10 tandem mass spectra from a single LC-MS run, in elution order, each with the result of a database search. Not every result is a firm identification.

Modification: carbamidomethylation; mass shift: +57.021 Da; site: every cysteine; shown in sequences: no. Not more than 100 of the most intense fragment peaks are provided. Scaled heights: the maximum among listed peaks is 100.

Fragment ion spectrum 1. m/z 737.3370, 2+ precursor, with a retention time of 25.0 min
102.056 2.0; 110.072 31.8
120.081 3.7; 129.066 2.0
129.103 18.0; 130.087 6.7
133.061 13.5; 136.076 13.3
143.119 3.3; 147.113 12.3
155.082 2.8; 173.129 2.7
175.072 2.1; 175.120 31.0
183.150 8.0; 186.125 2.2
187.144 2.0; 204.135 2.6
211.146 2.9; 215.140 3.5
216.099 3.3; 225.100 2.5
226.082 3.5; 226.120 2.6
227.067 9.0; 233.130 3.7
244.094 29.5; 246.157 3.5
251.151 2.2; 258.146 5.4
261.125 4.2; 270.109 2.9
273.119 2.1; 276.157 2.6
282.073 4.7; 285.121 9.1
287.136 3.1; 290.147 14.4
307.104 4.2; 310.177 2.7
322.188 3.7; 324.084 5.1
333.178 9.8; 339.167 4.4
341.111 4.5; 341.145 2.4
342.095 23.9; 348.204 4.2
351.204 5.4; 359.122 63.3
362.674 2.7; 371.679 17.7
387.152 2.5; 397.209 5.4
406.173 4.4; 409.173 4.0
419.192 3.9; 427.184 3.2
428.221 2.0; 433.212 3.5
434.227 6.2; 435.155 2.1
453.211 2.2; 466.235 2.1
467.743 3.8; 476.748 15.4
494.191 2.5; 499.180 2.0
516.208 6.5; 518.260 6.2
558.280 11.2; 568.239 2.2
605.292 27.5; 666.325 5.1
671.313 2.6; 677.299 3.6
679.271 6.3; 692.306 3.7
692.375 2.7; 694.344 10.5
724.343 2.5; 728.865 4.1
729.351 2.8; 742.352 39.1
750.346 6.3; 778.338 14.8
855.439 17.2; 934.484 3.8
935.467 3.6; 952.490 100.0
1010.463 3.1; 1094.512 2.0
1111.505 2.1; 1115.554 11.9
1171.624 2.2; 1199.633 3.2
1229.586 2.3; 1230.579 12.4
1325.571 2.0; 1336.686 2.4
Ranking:
* N[+0.9840]QDYPIHSVEDR (prob. 0.70)
* NQ[+0.9840]DYPIHSVEDR (prob. 0.25)
Protein match: Glycine amidinotransferase, mitochondrial (GATM, P50440); Protein's organism: Homo sapiens
Peaks accounted for (first sequence): {"175.120": "y1", "290.147": "y2", "419.192": "y3", "518.260": "y4", "605.292": "y5", "742.352": "y6", "371.679": "y6(2+)", "855.439": "y7", "428.221": "y7(2+)", "952.490": "y8", "476.748": "y8(2+)", "1115.554": "y9", "558.280": "y9(2+)", "1230.579": "y10", "244.094": "b2", "359.122": "b3", "273.119": "y2-NH3", "724.343": "y6-H2O", "362.674": "y6-H2O(2+)", "934.484": "y8-H2O", "935.467": "y8-NH3", "467.743": "y8-H2O(2+)", "671.313": "y11-NH3(2+)", "226.082": "b2-H2O", "227.067": "b2-NH3", "341.111": "b3-H2O", "342.095": "b3-NH3", "216.099": "a2", "183.150": "internal PI-CO", "211.146": "internal PI", "225.100": "internal HS", "233.130": "internal YP-CO", "251.151": "internal IH", "261.125": "internal YP", "348.204": "internal PIH", "453.211": "internal HSVE", "102.056": "imm E", "110.072": "imm H", "136.076": "imm Y"}

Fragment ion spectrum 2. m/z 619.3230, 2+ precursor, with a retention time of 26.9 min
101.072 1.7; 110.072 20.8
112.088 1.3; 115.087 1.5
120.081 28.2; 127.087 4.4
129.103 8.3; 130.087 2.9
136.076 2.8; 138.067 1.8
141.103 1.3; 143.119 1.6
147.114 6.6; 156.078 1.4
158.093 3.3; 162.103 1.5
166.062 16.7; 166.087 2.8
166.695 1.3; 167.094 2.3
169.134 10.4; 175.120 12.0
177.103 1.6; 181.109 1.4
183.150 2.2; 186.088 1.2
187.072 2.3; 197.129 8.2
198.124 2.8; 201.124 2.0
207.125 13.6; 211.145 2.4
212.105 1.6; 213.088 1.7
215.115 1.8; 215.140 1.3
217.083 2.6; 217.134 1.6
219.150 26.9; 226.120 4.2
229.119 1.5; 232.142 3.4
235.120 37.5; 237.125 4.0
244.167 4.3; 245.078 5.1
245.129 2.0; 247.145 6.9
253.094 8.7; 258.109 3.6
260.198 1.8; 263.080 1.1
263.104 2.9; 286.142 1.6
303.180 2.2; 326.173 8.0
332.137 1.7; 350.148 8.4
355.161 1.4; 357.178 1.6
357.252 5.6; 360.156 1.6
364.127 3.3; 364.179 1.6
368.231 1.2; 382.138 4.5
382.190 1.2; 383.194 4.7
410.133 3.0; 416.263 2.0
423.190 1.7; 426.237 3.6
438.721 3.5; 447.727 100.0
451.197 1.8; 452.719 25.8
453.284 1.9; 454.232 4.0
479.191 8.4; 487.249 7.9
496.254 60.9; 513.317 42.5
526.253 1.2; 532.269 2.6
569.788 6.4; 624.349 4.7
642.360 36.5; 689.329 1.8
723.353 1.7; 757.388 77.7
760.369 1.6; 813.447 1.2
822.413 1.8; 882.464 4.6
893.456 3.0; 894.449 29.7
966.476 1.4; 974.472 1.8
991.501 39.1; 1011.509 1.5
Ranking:
* VFPHDEPLAGR (prob. 0.99)
Monoisotopic mass: 1236.6251 Da; Explained intensity: 75%; Protein match: Sarcosine dehydrogenase, mitochondrial (SARDH, Q9UL12); Protein's organism: Homo sapiens; Residues the ladder does not order: none
Peaks accounted for: {"175.120": "y1", "232.142": "y2", "303.180": "y3", "416.263": "y4", "513.317": "y5", "642.360": "y6", "757.388": "y7", "894.449": "y8", "447.727": "y8(2+)", "991.501": "y9", "496.254": "y9(2+)", "569.788": "y10(2+)", "247.145": "b2", "532.269": "b10(2+)", "158.093": "y1-NH3", "215.115": "y2-NH3", "624.349": "y6-H2O", "438.721": "y8-H2O(2+)", "974.472": "y9-NH3", "487.249": "y9-H2O(2+)", "219.150": "a2", "183.150": "internal PL-CO", "207.125": "internal PH-CO", "211.145": "internal PL", "217.083": "internal DE-CO", "217.134": "internal FP-CO", "235.120": "internal PH", "245.078": "internal DE", "245.129": "internal FP", "253.094": "internal HD", "350.148": "internal PHD", "364.127": "internal HDE-H2O", "382.138": "internal HDE", "382.190": "internal FPH", "479.191": "internal PHDE", "689.329": "internal PHDEPL", "110.072": "imm H", "112.088": "imm R-NH3", "120.081": "imm F"}

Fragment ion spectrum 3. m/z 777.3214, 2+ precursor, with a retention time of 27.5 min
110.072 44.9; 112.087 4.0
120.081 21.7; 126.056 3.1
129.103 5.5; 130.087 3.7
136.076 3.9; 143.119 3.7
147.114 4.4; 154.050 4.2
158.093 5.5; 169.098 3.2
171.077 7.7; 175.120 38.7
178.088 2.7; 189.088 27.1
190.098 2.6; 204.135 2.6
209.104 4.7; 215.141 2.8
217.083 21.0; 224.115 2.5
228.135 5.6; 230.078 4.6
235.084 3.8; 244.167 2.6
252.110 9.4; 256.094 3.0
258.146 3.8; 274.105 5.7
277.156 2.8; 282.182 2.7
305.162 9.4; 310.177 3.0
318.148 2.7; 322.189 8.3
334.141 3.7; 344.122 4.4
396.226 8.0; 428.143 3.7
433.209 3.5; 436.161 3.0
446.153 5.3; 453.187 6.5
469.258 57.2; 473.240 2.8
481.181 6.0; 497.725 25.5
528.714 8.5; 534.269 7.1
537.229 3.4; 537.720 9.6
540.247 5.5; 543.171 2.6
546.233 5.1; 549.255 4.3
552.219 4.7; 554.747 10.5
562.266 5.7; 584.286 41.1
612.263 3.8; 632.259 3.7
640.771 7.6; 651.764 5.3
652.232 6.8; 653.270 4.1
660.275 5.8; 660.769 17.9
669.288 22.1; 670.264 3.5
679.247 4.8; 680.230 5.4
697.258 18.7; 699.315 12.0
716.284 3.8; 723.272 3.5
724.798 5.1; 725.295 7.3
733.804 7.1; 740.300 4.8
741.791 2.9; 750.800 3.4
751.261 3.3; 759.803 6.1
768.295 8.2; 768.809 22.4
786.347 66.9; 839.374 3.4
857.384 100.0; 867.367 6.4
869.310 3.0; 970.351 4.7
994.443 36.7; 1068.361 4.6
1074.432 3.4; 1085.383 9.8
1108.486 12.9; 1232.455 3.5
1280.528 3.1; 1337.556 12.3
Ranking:
* SEGGDNHASDDFFR (prob. 0.99)
Monoisotopic mass: 1552.6179 Da; Explained intensity: 79%; Protein match: 4-aminobutyrate aminotransferase, mitochondrial (ABAT, P80404); Protein's organism: Homo sapiens; Residues the ladder does not order: none
Peaks accounted for: {"175.120": "y1", "322.189": "y2", "469.258": "y3", "584.286": "y4", "699.315": "y5", "786.347": "y6", "857.384": "y7", "994.443": "y8", "497.725": "y8(2+)", "1108.486": "y9", "554.747": "y9(2+)", "612.263": "y10(2+)", "1280.528": "y11", "640.771": "y11(2+)", "1337.556": "y12", "669.288": "y12(2+)", "733.804": "y13(2+)", "217.083": "b2", "274.105": "b3", "446.153": "b5", "697.258": "b7", "768.295": "b8", "970.351": "b10", "1085.383": "b11", "1232.455": "b12", "158.093": "y1-NH3", "305.162": "y2-NH3", "839.374": "y7-H2O", "546.233": "y9-NH3(2+)", "632.259": "y11-NH3(2+)", "660.275": "y12-H2O(2+)", "660.769": "y12-NH3(2+)", "724.798": "y13-H2O(2+)", "725.295": "y13-NH3(2+)", "256.094": "b3-H2O", "428.143": "b5-H2O", "543.171": "b6-NH3", "679.247": "b7-H2O", "680.230": "b7-NH3", "751.261": "b8-NH3", "1068.361": "b11-NH3", "189.088": "a2", "740.300": "a8", "768.809": "prec-NH3(2+)", "209.104": "internal HA", "224.115": "internal NH-CO", "230.078": "internal DN", "252.110": "internal NH", "344.122": "internal GGDN", "110.072": "imm H", "112.087": "imm R-NH3", "120.081": "imm F"}

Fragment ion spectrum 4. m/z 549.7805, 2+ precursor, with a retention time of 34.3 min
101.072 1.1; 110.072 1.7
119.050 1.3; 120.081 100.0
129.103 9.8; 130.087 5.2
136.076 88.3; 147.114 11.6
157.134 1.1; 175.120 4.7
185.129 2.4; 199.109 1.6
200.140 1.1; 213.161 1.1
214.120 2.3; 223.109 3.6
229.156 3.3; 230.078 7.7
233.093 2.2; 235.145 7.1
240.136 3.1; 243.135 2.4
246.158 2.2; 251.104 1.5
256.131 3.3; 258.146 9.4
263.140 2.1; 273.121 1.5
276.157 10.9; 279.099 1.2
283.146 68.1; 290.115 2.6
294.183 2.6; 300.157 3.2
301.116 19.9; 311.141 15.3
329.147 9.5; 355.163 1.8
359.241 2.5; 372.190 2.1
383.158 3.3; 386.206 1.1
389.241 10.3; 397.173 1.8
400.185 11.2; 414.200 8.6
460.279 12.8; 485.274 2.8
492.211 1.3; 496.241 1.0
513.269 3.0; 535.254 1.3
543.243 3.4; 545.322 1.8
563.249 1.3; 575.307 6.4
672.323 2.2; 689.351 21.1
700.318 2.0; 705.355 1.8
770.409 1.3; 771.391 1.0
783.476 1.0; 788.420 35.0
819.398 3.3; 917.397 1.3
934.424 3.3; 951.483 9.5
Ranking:
* FYVNDALEK (prob. 0.99)
Monoisotopic mass: 1097.5393 Da; Explained intensity: 86%; Protein match: RNA-splicing ligase RtcB homolog (RTCB, Q9Y3I0); Protein's organism: Homo sapiens; Residues the ladder does not order: none
Peaks accounted for: {"147.114": "y1", "276.157": "y2", "389.241": "y3", "460.279": "y4", "575.307": "y5", "689.351": "y6", "788.420": "y7", "951.483": "y8", "311.141": "b2", "129.103": "y1-H2O", "130.087": "y1-NH3", "258.146": "y2-H2O", "672.323": "y6-NH3", "770.409": "y7-H2O", "771.391": "y7-NH3", "283.146": "a2", "157.134": "internal AL-CO", "185.129": "internal AL", "214.120": "internal VN", "230.078": "internal ND", "235.145": "internal YV-CO", "243.135": "internal LE", "263.140": "internal YV", "300.157": "internal DAL", "301.116": "internal NDA", "329.147": "internal VND", "400.185": "internal VNDA", "414.200": "internal NDAL", "492.211": "internal YVND", "120.081": "imm F", "136.076": "imm Y"}

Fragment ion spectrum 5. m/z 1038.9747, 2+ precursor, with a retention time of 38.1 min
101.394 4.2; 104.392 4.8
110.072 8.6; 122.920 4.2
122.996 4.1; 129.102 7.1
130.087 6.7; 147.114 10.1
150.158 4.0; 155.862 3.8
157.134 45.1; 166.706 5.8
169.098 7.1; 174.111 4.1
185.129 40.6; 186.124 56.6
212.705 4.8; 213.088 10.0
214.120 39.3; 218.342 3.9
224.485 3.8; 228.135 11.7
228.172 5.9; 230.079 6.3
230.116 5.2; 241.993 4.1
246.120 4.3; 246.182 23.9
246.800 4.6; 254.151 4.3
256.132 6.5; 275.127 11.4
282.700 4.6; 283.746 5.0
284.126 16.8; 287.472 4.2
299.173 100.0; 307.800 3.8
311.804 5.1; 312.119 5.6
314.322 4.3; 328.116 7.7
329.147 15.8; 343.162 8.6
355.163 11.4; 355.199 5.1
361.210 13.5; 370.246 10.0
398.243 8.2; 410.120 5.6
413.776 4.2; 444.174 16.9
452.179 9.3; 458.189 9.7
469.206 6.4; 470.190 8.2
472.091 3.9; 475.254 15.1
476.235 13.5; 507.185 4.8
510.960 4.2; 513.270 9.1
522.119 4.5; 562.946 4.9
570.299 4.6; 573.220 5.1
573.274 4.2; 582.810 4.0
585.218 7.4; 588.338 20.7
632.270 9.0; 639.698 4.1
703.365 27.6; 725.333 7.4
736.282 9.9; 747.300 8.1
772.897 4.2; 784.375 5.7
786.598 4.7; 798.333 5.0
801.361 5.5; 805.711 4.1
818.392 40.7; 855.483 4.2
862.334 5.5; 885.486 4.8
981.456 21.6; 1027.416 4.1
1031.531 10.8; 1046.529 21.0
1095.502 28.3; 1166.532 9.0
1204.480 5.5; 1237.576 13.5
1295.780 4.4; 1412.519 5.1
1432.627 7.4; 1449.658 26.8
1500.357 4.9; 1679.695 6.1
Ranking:
* AINVDDPDAANYN[+0.9840]DINDVK (prob. 0.99)
Monoisotopic mass: 2075.9284 Da; Explained intensity: 67%; Protein match: Inorganic pyrophosphatase (PPA1, Q15181); Protein's organism: Homo sapiens; Residues the ladder does not order: A1-I2, P7-D8
Peaks accounted for: {"147.114": "y1", "246.182": "y2", "361.210": "y3", "475.254": "y4", "588.338": "y5", "703.365": "y6", "818.392": "y7", "981.456": "y8", "1095.502": "y9", "1166.532": "y10", "1237.576": "y11", "1449.658": "y13", "185.129": "b2", "299.173": "b3", "398.243": "b4", "513.270": "b5", "129.102": "y1-H2O", "130.087": "y1-NH3", "228.172": "y2-H2O", "801.361": "y7-NH3", "1432.627": "y13-NH3", "157.134": "a2", "370.246": "a4", "186.124": "internal NV-CO", "213.088": "internal DP", "214.120": "internal NV", "228.135": "internal IN", "230.079": "internal ND", "284.126": "internal PDA", "328.116": "internal DDP", "329.147": "internal NVD", "343.162": "internal DIN", "355.163": "internal PDAA", "444.174": "internal NVDD", "458.189": "internal N[+0.9840]DIN", "469.206": "internal PDAAN", "632.270": "internal PDAANY"}

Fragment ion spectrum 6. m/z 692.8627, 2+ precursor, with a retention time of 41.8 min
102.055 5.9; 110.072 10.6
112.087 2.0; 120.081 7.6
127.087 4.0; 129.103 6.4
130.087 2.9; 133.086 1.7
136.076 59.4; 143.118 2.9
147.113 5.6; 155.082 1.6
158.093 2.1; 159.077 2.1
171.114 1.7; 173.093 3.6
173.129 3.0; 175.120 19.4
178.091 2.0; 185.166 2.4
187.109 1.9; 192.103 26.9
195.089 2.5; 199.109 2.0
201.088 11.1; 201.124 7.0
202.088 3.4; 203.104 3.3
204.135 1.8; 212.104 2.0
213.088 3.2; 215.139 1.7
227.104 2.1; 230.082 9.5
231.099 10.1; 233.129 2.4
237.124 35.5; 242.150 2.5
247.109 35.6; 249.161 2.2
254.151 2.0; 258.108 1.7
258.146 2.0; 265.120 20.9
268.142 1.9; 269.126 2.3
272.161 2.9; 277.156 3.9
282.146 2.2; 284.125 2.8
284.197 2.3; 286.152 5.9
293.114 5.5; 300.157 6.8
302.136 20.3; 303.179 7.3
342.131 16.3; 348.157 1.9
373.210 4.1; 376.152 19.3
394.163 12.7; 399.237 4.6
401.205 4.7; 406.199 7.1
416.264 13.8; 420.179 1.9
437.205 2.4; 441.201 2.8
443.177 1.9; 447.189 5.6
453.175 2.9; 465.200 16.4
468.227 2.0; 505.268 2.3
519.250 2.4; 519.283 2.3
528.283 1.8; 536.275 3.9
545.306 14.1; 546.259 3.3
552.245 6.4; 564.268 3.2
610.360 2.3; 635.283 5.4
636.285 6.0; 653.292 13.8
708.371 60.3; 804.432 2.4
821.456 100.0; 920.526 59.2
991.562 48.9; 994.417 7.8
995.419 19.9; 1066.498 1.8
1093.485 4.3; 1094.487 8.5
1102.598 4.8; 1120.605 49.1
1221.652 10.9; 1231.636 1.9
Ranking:
* YTEAVIYEIQR (prob. 0.99)
Monoisotopic mass: 1383.7034 Da; Explained intensity: 75%; Protein match: Cytochrome P450 2B6 (CYP2B6, P20813); Protein's organism: Homo sapiens; Residues the ladder does not order: none
Peaks accounted for: {"175.120": "y1", "303.179": "y2", "416.264": "y3", "545.306": "y4", "708.371": "y5", "821.456": "y6", "920.526": "y7", "991.562": "y8", "1120.605": "y9", "1221.652": "y10", "265.120": "b2", "394.163": "b3", "465.200": "b4", "564.268": "b5", "158.093": "y1-NH3", "286.152": "y2-NH3", "399.237": "y3-NH3", "528.283": "y4-NH3", "804.432": "y6-NH3", "1102.598": "y9-H2O", "247.109": "b2-H2O", "376.152": "b3-H2O", "447.189": "b4-H2O", "546.259": "b5-H2O", "237.124": "a2", "437.205": "a4", "536.275": "a5", "143.118": "internal AV-CO", "171.114": "internal AV", "173.093": "internal EA-CO", "201.088": "internal EA", "203.104": "internal TE-CO", "213.088": "internal TE-H2O", "231.099": "internal TE", "242.150": "internal IQ", "249.161": "internal IY-CO", "277.156": "internal IY", "282.146": "internal EAV-H2O", "284.125": "internal TEA-H2O", "284.197": "internal AVI", "293.114": "internal YE", "300.157": "internal EAV", "302.136": "internal TEA", "401.205": "internal TEAV", "406.199": "internal IYE", "505.268": "internal VIYE", "519.283": "internal IYEI", "102.055": "imm E", "112.087": "imm R-NH3", "136.076": "imm Y"}

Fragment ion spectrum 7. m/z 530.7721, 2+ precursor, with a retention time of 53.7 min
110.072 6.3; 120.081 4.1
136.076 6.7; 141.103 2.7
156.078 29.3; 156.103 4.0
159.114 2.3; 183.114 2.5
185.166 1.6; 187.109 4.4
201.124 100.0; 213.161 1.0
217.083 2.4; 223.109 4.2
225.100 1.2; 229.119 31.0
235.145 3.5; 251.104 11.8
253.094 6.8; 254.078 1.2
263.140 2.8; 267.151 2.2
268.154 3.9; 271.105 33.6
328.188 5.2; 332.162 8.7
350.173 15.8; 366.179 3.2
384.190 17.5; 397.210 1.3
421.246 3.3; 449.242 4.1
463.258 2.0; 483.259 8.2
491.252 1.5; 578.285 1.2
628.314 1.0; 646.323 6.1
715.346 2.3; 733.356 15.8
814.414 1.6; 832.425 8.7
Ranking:
* DIVSYVIDH (prob. 0.99)
Monoisotopic mass: 1059.5237 Da; Explained intensity: 93%; Protein match: Alanine--glyoxylate aminotransferase (AGXT, P21549); Protein's organism: Homo sapiens; Residues the ladder does not order: D1-I2
Peaks accounted for: {"156.078": "y1", "271.105": "y2", "384.190": "y3", "483.259": "y4", "646.323": "y5", "733.356": "y6", "832.425": "y7", "229.119": "b2", "328.188": "b3", "578.285": "b5", "253.094": "y2-H2O", "366.179": "y3-H2O", "628.314": "y5-H2O", "715.346": "y6-H2O", "814.414": "y7-H2O", "397.210": "b4-H2O", "201.124": "a2", "159.114": "internal VS-CO", "185.166": "internal IV-CO", "187.109": "internal VS", "213.161": "internal IV", "223.109": "internal SY-CO", "235.145": "internal YV-CO", "251.104": "internal SY", "263.140": "internal YV", "332.162": "internal VSY-H2O", "350.173": "internal VSY", "449.242": "internal VSYV", "463.258": "internal IVSY", "491.252": "internal YVID", "110.072": "imm H", "136.076": "imm Y"}

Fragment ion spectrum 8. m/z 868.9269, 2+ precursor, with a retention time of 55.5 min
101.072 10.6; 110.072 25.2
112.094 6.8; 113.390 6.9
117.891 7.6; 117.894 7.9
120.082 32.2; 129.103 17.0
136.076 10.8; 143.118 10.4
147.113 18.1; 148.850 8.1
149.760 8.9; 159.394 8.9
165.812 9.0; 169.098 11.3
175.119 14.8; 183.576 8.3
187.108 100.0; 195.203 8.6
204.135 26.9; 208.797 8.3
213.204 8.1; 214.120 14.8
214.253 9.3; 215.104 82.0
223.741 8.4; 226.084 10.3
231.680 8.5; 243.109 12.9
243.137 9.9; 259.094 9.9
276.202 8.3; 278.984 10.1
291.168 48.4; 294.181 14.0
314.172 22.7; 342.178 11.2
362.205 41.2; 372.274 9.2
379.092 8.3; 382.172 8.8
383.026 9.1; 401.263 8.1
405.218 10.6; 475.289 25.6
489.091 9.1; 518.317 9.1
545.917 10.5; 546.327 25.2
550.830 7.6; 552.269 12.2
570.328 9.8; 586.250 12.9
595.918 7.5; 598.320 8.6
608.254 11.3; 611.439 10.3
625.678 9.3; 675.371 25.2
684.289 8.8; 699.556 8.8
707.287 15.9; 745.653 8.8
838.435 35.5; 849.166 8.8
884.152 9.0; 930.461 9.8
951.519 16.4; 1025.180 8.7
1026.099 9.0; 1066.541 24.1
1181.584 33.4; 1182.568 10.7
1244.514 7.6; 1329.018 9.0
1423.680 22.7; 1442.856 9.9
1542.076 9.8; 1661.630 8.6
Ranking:
* DVVNQDDLYQ[+0.9840]ALASGK (prob. 0.99)
Monoisotopic mass: 1735.8265 Da; Explained intensity: 51%; Protein match: Glyoxylate reductase/hydroxypyruvate reductase (GRHPR, Q9UBQ7); Protein's organism: Homo sapiens; Residues the ladder does not order: D1-V2, N4-Q5
Peaks accounted for: {"147.113": "y1", "204.135": "y2", "291.168": "y3", "362.205": "y4", "475.289": "y5", "546.327": "y6", "675.371": "y7", "838.435": "y8", "951.519": "y9", "1066.541": "y10", "1181.584": "y11", "1423.680": "y13", "215.104": "b2", "314.172": "b3", "129.103": "y1-H2O", "187.108": "a2", "214.120": "internal VN", "243.109": "internal NQ", "342.178": "internal VNQ", "101.072": "imm Q", "136.076": "imm Y"}

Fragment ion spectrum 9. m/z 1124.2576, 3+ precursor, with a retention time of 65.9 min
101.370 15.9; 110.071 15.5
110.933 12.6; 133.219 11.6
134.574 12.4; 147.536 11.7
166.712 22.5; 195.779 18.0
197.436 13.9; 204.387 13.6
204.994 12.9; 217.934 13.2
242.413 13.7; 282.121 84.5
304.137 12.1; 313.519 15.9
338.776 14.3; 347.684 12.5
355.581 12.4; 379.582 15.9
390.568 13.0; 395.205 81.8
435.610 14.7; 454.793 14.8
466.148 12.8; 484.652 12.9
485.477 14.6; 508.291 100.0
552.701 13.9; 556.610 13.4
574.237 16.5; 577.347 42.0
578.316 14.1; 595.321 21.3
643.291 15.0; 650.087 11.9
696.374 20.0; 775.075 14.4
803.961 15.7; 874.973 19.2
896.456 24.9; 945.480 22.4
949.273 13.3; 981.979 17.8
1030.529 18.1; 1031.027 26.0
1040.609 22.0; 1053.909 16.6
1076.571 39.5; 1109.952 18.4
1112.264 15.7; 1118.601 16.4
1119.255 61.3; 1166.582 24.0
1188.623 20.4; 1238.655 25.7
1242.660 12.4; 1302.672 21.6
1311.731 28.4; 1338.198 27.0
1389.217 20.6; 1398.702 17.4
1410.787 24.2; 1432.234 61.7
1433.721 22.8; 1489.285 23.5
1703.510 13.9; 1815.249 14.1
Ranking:
* SGHLLSTAEVESALVEHEAVAEAAVVGHPHPVK (prob. 0.90)
Monoisotopic mass: 3369.7317 Da; Explained intensity: 44%; Protein match: Acetyl-coenzyme A synthetase, cytoplasmic (ACSS2, Q9NR19); Protein's organism: Homo sapiens; Residues the ladder does not order: S1-H3, E11-E18, A21-A23, A24-H28, P29-K33
Peaks accounted for: {"577.347": "y5", "1040.609": "y10", "1311.731": "y13", "1410.787": "y14", "1188.623": "y23(2+)", "1302.672": "y25(2+)", "1338.198": "y26(2+)", "1432.234": "y28(2+)", "282.121": "b3", "395.205": "b4", "508.291": "b5", "595.321": "b6", "696.374": "b7", "896.456": "b9", "945.480": "b18(2+)", "1030.529": "b20(2+)", "110.071": "imm H", "1031.027": "b20(2+) iso1"}

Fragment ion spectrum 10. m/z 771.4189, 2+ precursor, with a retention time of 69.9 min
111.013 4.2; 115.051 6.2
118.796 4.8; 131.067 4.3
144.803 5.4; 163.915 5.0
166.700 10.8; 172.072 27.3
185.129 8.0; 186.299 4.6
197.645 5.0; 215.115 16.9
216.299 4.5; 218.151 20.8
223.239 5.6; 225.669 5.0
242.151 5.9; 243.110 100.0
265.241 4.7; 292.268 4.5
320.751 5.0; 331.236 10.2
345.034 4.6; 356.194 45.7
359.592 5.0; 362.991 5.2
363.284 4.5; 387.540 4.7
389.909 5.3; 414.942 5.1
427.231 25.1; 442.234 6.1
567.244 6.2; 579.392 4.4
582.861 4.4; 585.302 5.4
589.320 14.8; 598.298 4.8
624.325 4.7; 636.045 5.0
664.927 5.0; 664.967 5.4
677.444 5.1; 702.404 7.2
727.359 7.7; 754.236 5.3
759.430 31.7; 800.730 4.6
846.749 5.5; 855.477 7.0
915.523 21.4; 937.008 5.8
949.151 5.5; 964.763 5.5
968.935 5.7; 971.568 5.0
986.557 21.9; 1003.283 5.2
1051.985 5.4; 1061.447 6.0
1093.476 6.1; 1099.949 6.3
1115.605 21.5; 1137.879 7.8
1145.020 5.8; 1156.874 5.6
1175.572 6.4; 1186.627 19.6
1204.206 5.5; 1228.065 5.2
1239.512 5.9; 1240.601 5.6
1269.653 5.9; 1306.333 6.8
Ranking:
* [+43.0058]-AGALAEAGVGLEEIAK (prob. 0.99)
Monoisotopic mass: 1540.8097 Da; Explained intensity: 57%; Protein match: Triokinase/FMN cyclase (TKFC, Q3LXA3); Protein's organism: Homo sapiens; Residues the ladder does not order: G8-V9, A15-K16
Peaks accounted for: {"218.151": "y2", "331.236": "y3", "589.320": "y5", "702.404": "y6", "759.430": "y7", "915.523": "y9", "986.557": "y10", "1115.605": "y11", "1186.627": "y12", "115.051": "b1", "172.072": "b2", "243.110": "b3", "356.194": "b4", "427.231": "b5", "585.302": "y12-NH3(2+)", "215.115": "a3", "185.129": "internal AL", "242.151": "internal GAL"}

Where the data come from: In terms of species, the sample is from Homo sapiens. The sample: clinical group: histologically normal; time: adult; material: liver; extract: basic reversed-phase peptide fractionation; method: basic reversed-phase fractionation, LTQ Orbitrap Velos; fraction: 03. The peptide ions were fragmented by HCD.